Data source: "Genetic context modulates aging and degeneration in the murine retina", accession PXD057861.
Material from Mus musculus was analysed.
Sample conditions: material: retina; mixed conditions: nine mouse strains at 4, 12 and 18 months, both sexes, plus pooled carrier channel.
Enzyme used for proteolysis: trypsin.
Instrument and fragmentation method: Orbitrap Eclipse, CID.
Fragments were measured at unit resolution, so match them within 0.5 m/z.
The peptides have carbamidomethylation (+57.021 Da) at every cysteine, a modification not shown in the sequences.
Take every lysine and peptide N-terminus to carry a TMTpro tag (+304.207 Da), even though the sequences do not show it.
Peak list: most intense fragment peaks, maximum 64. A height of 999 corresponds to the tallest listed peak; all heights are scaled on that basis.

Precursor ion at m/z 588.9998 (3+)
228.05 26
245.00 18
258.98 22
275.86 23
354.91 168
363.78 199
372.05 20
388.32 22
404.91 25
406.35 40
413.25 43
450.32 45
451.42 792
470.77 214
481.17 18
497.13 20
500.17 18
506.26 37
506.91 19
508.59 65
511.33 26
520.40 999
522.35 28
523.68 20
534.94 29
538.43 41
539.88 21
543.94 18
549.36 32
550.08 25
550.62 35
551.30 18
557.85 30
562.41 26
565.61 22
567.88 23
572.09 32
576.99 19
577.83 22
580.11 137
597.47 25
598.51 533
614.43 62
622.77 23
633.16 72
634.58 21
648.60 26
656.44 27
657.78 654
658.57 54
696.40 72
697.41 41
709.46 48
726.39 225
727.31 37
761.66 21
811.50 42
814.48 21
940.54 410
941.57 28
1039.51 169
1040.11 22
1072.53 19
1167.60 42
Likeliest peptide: MLFDEVQFK (near certain)
Mods: only the fixed ones; Theoretical neutral mass: 1763.9777 Da; Precursor mass error: -0.1 ppm; Bonds covered: 7 of 8; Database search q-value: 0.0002; Observed mass: 1763.978 Da
Ions assigned:
228.05 26 unknown
245.00 18 unknown
258.98 22 unknown
275.86 23 unknown
354.91 168 y(3)-H2O(2+)
363.78 199 y(3)(2+)
372.05 20 unknown
388.32 22 unknown
404.91 25 unknown
406.35 40 b(4)(2+)
413.25 43 y(4)(2+)
450.32 45 unknown
451.42 792 y(1)
470.77 214 b(5)(2+)
481.17 18 unknown
497.13 20 unknown
500.17 18 unknown
506.26 37 unknown
506.91 19 unknown
508.59 65 unknown
511.33 26 b(6)-H2O(2+)
520.40 999 b(6)(2+)
522.35 28 unknown
523.68 20 unknown
534.94 29 unknown
538.43 41 unknown
539.88 21 unknown
543.94 18 unknown
549.36 32 b(2)
550.08 25 unknown
550.62 35 unknown
551.30 18 unknown
557.85 30 unknown
562.41 26 unknown
565.61 22 unknown
567.88 23 unknown
572.09 32 unknown
576.99 19 unknown
577.83 22 unknown
580.11 137 unknown
597.47 25 unknown
598.51 533 y(2)
614.43 62 unknown
622.77 23 unknown
633.16 72 unknown
634.58 21 unknown
648.60 26 unknown
656.44 27 unknown
657.78 654 b(8)(2+)
658.57 54 unknown
696.40 72 b(3)
697.41 41 b(3) isotope
709.46 48 y(3)-NH3
726.39 225 y(3)
727.31 37 y(3) isotope
761.66 21 unknown
811.50 42 b(4)
814.48 21 unknown
940.54 410 b(5)
941.57 28 b(5) isotope
1039.51 169 b(6)
1040.11 22 unknown
1072.53 19 unknown
1167.60 42 b(7)